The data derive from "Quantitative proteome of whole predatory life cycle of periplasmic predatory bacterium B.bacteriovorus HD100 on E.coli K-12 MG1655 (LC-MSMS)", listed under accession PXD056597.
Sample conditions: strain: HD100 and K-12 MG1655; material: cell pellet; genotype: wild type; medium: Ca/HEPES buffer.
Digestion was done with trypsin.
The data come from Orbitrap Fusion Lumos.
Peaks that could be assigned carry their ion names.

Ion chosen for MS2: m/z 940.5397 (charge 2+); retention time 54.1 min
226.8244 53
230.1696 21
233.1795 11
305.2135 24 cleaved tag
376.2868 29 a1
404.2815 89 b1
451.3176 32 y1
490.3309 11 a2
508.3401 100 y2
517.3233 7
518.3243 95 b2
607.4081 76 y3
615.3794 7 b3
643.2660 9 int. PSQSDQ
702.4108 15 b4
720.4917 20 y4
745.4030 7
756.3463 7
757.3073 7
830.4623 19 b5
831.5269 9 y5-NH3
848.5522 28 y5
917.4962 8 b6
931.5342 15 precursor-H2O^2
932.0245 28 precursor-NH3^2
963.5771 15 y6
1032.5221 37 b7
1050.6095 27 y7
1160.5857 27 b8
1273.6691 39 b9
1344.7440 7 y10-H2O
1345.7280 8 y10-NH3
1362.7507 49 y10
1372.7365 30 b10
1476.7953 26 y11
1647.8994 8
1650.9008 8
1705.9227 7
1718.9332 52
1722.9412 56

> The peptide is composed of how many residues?
Peptide length = 12 residues.

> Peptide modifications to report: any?
Yes, specifically a TMTpro tag on the N-terminus and a TMTpro tag on K12.

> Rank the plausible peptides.
[TMTpro]-VNPSQSDQIVGK[TMTpro]
Match probability: 0.99

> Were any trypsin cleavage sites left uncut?
Missed sites: 0.